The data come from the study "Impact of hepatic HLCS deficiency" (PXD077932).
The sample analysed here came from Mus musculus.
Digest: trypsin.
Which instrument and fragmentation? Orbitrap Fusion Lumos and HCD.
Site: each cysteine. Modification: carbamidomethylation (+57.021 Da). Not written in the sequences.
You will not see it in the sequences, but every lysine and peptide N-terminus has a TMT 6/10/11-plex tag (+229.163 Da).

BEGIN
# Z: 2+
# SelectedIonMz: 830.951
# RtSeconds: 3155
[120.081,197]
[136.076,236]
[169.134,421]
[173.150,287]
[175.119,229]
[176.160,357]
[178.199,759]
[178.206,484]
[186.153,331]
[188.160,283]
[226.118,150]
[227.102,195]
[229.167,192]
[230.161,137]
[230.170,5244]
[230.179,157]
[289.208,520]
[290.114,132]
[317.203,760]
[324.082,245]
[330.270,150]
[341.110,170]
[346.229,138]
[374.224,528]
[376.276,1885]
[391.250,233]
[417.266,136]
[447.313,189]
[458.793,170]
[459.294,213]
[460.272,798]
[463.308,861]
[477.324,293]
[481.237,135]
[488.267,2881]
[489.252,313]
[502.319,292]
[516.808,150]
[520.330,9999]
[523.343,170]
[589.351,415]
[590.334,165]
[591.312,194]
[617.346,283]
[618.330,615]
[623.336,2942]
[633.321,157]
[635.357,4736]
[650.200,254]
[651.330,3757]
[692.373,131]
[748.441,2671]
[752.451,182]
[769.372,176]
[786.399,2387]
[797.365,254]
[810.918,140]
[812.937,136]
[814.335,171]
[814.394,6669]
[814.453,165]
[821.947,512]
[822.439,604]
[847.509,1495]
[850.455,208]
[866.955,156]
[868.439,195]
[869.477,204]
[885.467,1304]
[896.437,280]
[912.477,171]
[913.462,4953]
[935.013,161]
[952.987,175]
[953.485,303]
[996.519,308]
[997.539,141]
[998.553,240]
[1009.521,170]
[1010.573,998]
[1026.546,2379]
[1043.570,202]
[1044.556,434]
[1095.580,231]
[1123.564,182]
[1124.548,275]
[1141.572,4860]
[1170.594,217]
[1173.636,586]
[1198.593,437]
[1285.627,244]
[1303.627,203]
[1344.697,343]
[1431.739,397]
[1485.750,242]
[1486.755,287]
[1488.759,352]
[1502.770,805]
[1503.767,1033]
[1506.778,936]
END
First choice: SGNYYVLN(+0.98)GSK, very high, 99%
PTMs: deamidation on N8 | Elemental formula: C69[13C]8H119N15[15N]2O23 | Intensity explained: 81% | Bonds covered: 10 of 10 | Organism: Mus musculus
Fragment annotation: 520.330 (y_3), 814.394 (b_5), 230.170 (whole tag), 913.462 (b_6), 1141.572 (b_8), 635.357 (y_4), 651.330 (b_4), 623.336 (a_4), 488.267 (b_3), 748.441 (y_5), 786.399 (a_5), 1026.546 (b_7), 376.276 (y_1), 847.509 (y_6), 885.467 (a_6), 1010.573 (y_7), 463.308 (y_2), 460.272 (a_3), 317.203 (b_1), 618.330 (y_4-NH3), 822.439 (precursor-NH3++), 1173.636 (y_8), 374.224 (b_2), 289.208 (a_1), 821.947 (precursor-H2O++), 1198.593 (b_9), 1344.697 (y_10), 502.319 (y_3-H2O), 617.346 (y_4-H2O), 896.437 (b_6-NH3), 1124.548 (b_8-NH3), 797.365 (b_5-NH3), 1285.627 (b_10), 998.553 (a_7), 136.076 (imm Y), 1170.594 (a_9), 1123.564 (b_8-H2O), 1009.521 (b_7-NH3), 633.321 (b_4-H2O), 346.229 (a_2)